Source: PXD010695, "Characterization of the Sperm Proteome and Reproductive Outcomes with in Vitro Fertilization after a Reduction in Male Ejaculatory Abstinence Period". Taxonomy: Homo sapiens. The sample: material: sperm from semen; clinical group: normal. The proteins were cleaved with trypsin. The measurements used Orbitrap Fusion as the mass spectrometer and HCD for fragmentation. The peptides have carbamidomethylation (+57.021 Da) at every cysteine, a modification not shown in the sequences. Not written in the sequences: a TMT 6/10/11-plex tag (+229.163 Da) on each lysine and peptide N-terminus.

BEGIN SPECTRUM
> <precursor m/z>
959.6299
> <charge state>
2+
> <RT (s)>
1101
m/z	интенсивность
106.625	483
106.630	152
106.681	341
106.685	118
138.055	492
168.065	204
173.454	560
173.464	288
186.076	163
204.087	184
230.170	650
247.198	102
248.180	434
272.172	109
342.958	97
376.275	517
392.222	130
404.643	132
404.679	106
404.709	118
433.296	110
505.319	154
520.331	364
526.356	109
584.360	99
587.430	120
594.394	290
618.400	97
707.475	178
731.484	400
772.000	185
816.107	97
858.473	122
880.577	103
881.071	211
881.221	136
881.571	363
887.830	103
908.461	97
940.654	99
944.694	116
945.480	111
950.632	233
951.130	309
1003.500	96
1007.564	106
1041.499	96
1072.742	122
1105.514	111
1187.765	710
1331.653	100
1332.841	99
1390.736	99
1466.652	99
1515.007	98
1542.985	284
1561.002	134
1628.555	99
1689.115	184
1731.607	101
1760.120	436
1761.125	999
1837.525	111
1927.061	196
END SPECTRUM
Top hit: KKQDLLEK
Certainty: near certain, 99%
Could also be: n/a
Modified residues: only the fixed ones
Mass error: +1.0 ppm
Explained intensity: 31%
Bond coverage: 7 of 7
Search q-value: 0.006
Protein: Fibrous sheath-interacting protein 2 (FSIP2, Q5CZC0)
Location: 290-297
Taxon: Homo sapiens
Stretches of unproven order: none
What each peak is: 230.170 -> cleaved tag, 376.275 -> y1, 505.319 -> y2, 587.430 -> b1, 594.394 -> b4(2+), 618.400 -> y3, 707.475 -> b6(2+), 731.484 -> y4, 772.000 -> b7(2+), 944.694 -> b2, 950.632 -> prec-H2O(2+), 951.130 -> prec-NH3(2+), 1072.742 -> b3, 1187.765 -> b4, 1542.985 -> b7